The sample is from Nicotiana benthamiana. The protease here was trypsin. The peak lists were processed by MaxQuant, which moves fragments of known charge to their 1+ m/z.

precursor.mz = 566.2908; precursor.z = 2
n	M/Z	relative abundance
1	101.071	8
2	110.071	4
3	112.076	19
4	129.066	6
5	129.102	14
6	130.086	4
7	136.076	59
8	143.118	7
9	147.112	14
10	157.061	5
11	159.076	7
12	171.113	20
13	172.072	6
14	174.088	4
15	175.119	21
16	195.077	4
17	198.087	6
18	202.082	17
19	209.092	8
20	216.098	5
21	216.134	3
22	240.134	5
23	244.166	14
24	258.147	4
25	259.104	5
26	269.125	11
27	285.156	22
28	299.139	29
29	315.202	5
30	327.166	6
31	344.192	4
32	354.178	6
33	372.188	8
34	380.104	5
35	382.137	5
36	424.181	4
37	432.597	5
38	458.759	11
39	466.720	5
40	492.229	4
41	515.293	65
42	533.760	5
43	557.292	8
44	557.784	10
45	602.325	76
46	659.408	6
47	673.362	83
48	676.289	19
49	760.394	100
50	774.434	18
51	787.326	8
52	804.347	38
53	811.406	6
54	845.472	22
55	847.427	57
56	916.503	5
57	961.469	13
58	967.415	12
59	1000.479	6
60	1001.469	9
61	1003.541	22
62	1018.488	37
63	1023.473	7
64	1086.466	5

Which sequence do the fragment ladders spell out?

The precursor ion at m/z 566.2908 carries charge 2+, so its neutral mass is 1130.567 Da.

y ladder from the C-terminus, baseline water + proton = 19.018:
y1 175.119: +156.101 = R
y? 515.293: +340.174 = a gap (residues unknown)
y? 602.325: +87.032 = S
y? 673.362: +71.037 = A
y? 760.394: +87.032 = S
y? 847.427: +87.033 = S
y? 961.469: +114.042 = N
y? 1018.488: +57.019 = G
The last y ion falls 113.09 short of MH+, which corresponds to L/I

b ladder from the N-terminus, baseline proton = 1.007:
b2 171.113: +170.106 = possibly A + V, or G + L/I
b3 285.156: +114.043 = N
b4 372.188: +87.032 = S

Partial sequence: LGNSSAS<340.174>R. L is written for L/I.

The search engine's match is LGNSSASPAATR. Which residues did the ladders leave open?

340.174 = PAAT (calculated 340.175)
Its calculated mass is 1130.568 Da, and the precursor gives 1130.567.

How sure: near certain
Marked peaks:
760.394 y8
673.362 y7
602.325 y6
515.293 y5
847.427 y9
1018.488 y11
285.156 b3
175.119 y1
171.113 b2
202.082 NS internal
961.469 y10
1001.469 y11-NH3
372.188 b4
143.118 a2
159.076 SA internal
327.166 ASPA internal
354.178 b4-H2O
1000.479 y11-H2O
172.072 GN internal
259.104 GNS internal
240.134 PAA internal
174.088 NS-CO internal
344.192 a4